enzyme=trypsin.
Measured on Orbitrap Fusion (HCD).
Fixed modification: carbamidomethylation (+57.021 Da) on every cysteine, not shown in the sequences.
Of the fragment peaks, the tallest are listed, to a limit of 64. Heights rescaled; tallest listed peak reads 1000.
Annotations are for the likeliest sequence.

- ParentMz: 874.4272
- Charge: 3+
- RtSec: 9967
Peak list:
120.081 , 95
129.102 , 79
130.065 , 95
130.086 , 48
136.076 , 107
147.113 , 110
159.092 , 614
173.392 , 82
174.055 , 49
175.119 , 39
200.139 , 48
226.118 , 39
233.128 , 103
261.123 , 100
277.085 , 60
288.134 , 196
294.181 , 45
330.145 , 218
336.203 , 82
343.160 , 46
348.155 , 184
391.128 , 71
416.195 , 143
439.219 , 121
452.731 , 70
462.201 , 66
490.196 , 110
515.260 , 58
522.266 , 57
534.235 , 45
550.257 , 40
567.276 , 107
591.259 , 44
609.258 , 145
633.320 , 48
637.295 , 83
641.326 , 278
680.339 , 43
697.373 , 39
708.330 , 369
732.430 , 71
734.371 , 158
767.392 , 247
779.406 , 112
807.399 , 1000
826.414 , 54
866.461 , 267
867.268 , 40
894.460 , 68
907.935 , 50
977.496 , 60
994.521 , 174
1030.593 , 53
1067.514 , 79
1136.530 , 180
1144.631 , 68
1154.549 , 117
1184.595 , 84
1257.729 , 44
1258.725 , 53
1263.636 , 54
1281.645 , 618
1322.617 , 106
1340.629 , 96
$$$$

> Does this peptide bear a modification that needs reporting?
Yes. On the peptide: oxidation to kynurenine on W14.

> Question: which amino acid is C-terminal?
Lysine (K).

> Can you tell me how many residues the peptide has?
Its length is 22 residues.

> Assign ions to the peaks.
y1 147.113
y3 439.219
y4 567.276
y6 767.392
y7 866.461
y8 994.521
y9 1184.595
y10 1281.645
y10^2 641.326
y11^2 734.371
y14^2 907.935
b3 336.203
b5 522.266
b6 637.295
b7 708.330
b8 807.399
b9^2 452.731
b10 1067.514
b11 1154.549
b12 1340.629
y1-18 129.102
y1-17 130.086
y8-17 977.496
y10-18 1263.636
b11-18 1136.530
b12-18 1322.617
a7 680.339
a8 779.406
PY-28 internal 233.128
PY internal 261.123
PW[Trp->Kynurenin] internal 288.134
PYS-18 internal 330.145
PYS internal 348.155
PW[Trp->Kynurenin]Q internal 416.195
PW[Trp->Kynurenin]QV internal 515.260
PYSW internal 534.235
Imm-Y 136.076
Imm-W 159.092

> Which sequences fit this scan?
VVHGEDAVPYSWPW[Trp->Kynurenin]QVSLQYEK
ID confidence: 0.90

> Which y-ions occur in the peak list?
y1, y3, y4, y6, y7, y8, y9, y10, y11 and y14.

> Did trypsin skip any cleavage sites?
None present.

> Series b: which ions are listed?
b3, b5, b6, b7, b8, b9, b10, b11 and b12.

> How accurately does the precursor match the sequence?
The computed m/z is 874.4272; the error is therefore 0.0 ppm.